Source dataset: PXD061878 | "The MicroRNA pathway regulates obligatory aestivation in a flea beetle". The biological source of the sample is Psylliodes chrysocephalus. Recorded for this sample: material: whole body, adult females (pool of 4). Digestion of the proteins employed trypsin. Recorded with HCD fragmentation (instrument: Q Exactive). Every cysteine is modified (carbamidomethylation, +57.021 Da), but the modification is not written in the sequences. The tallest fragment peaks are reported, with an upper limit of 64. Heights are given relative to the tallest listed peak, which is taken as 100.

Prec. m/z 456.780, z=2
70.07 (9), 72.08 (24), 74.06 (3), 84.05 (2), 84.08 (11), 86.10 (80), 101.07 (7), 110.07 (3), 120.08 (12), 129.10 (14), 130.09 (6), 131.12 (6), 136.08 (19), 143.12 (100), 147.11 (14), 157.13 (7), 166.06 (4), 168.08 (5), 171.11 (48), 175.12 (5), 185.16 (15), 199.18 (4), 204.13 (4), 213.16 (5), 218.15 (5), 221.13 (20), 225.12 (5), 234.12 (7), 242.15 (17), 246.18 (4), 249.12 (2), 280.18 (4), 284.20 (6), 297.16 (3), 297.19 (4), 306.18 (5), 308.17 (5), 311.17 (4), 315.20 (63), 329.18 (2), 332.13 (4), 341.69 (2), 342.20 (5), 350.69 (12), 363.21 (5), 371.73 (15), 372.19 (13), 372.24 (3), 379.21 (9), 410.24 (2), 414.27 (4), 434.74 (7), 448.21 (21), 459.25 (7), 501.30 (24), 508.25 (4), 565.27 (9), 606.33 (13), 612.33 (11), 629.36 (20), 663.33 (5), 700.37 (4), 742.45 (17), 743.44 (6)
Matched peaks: 147.11 y1 +K, 218.15 y2 +A, 315.20 y3 +P, 414.27 y4 +V, 501.30 y5 +S, 629.36 y6 +Q, 742.45 y7 +I, 371.73 y7^2, 171.11 b2 +AV, 284.20 b3 +I, 129.10 y1-18, 130.09 y1-17, 297.19 y3-18, 242.15 y5-18^2, 612.33 y6-17, 306.18 y6-18^2, 363.21 y7-17^2, 143.12 a2, 185.16 int. VI-28, 213.16 int. VI, 311.17 int. IQS-18, 329.18 int. IQS, 70.07 imm P, 72.08 imm V, 84.05 imm Q-17, 84.08 imm K-17, 86.10 imm L/I, 101.07 imm Q
Ranking:
1. AVIQSVPAK - very strong, 99%
Modified residues: none
Chemical formula: C41H73N11O12
Bonds covered: 7 of 8
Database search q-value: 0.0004
Taxon: Psylliodes chrysocephalus
Measured neutral mass: 911.545 Da
Order not shown by the fragments: A1-V2